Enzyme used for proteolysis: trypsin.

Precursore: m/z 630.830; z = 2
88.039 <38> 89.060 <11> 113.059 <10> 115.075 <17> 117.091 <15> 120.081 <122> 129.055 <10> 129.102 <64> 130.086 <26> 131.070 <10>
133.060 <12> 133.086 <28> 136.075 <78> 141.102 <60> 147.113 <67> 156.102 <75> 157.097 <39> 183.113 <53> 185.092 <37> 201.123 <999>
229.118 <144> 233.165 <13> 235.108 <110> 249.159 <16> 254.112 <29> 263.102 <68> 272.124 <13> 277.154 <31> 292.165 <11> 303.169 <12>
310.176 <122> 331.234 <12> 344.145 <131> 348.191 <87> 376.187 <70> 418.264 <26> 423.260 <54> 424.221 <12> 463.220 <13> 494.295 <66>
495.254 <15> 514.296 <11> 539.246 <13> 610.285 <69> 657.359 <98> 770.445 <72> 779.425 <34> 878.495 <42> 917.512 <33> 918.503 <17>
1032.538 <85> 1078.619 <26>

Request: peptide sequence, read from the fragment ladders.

Charge 2+ and m/z 630.830 put the neutral mass of the precursor at 1259.645 Da.

y series read C-terminus first; origin at water plus a proton (19.018):
y1 147.113: +128.095 = K
y2 310.176: +163.063 = Y
y3 423.260: +113.084 = L/I
y4 494.295: +71.035 = A
y5 657.359: +163.064 = Y
y6 770.445: +113.086 = L/I
y7 917.512: +147.067 = F
y8 1032.538: +115.026 = D
Spacing between the final y ion and MH+: 228.11 = possibly D + L/I, or E + V (order not shown)

b ions in order from the N-terminus, measured from a proton (1.007):
b2 229.118: +228.111 = possibly D + L/I, or E + V, or M + P (order not shown)
b3 344.145: +115.027 = D

Together the steps give <228.111>DFLYALYK, with each open stretch written as its mass. L is written for L/I.

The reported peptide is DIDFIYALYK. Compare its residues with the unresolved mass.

228.111 = DI (calculated 228.111)
Whole peptide: calculated 1259.644 Da, measured 1259.645.

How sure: very strong
Explained peaks: 147.113 is y1+, 310.176 is y2+, 423.260 is y3+, 494.295 is y4+, 657.359 is y5+, 770.445 is y6+, 917.512 is y7+, 1032.538 is y8+, 229.118 is b2+, 344.145 is b3+, 129.102 is y1-H2O+, 130.086 is y1-NH3+, 292.165 is y2-H2O+, 88.039 is a1+, 201.123 is a2+, 235.108 is internal-YA, 249.159 is internal-IY-CO, 263.102 is internal-DF, 277.154 is internal-IY, 348.191 is internal-IYA, 376.187 is internal-IDF, 424.221 is internal-FIY, 539.246 is internal-DFIY, 120.081 is immonium F, 136.075 is immonium Y